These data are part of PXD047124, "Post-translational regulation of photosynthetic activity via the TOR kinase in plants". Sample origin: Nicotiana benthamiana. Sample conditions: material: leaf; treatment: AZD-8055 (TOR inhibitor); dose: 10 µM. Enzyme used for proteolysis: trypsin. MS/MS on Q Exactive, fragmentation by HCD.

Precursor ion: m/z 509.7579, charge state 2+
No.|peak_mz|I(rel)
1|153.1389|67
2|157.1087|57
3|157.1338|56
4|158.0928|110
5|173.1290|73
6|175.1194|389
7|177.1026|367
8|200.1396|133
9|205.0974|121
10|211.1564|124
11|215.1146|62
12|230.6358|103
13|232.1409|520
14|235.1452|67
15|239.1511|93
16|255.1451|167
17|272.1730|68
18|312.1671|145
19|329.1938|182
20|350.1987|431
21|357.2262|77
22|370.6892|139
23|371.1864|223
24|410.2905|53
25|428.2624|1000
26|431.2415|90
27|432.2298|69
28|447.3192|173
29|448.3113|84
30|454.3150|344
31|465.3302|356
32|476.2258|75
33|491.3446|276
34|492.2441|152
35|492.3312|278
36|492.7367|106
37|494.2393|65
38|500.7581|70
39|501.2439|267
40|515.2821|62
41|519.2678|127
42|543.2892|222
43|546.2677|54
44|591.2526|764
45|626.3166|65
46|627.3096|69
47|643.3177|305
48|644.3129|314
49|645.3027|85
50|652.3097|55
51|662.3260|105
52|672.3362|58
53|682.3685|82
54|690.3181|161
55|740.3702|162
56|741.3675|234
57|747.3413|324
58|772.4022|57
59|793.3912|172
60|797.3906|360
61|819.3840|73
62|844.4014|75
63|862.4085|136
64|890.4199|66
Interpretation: GFDRDVGPR
Reliability: near certain, 99%
Next best: -
Modified residues: none
Monoisotopic mass: 1017.4992 Da
Intensity explained: 48%
Precursor neutral mass: 1017.501 Da
What each peak is:
  157.11 y1-H2O
  158.09 y1-NH3
  175.12 y1
  177.10 a2
  205.10 b2
  255.15 y2-NH3
  272.17 y2
  312.17 y3-NH3
  329.19 y3
  350.20 y6 2+
  428.26 y4
  476.23 b4
  501.24 prec-NH3 2+
  543.29 y5
  591.25 b5
  662.33 a6
  682.37 y6-NH3
  690.32 b6
  747.34 b7
  797.39 y7-NH3
  844.40 b8